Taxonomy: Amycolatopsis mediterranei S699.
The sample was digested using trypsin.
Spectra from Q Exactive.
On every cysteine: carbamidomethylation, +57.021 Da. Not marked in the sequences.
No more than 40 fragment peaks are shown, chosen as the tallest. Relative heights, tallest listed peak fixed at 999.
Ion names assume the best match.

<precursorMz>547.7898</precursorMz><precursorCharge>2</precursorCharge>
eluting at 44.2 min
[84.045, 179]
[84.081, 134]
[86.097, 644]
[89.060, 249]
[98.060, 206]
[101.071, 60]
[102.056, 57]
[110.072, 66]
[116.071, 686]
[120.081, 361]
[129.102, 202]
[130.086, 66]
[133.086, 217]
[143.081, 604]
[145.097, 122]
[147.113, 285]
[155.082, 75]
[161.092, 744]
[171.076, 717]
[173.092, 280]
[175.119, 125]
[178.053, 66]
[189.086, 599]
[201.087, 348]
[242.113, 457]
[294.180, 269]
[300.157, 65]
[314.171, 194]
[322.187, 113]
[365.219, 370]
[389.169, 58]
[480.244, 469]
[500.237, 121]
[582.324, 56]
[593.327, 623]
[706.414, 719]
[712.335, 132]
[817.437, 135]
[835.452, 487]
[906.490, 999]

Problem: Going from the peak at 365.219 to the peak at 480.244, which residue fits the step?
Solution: The gap comes to 115.025. The residue that fits is aspartate (D), residue mass 115.027.

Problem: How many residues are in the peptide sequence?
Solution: Residues: 10.

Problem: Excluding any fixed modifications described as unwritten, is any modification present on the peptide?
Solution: No reportable modification.

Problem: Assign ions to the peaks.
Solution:
147.113: y1 +K
294.180: y2 +F
365.219: y3 +A
480.244: y4 +D
593.327: y5 +I
706.414: y6 +L
835.452: y7 +E
906.490: y8 +A
189.086: b2 +ST
389.169: b4 +AE
129.102: y1-H2O
130.086: y1-NH3
817.437: y7-H2O
171.076: b2-H2O
242.113: b3-H2O
161.092: a2
145.097: internal TA-CO
155.082: internal TA-H2O
173.092: internal TA
201.087: internal AE
300.157: internal IDA
314.171: internal AEL
84.045: Imm-E-H2O
84.081: Imm-K-NH3
86.097: Imm-L/I
102.056: Imm-E
120.081: Imm-F

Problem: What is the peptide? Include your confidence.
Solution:
  STAELIDAFK - confident

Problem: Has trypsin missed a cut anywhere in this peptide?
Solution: The peptide contains none.

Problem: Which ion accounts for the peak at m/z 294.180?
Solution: m/z: 294.180 | Ion: y2 | Description: the last 2 residues (FK), charge 1+

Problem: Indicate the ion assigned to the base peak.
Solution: Identity of m/z 906.490: y8 - the last 8 residues (AELIDAFK), charge 1+.

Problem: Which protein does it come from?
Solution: Large ribosomal subunit protein bL12 (rplL, A0A9R0NR79), residues 5 to 14.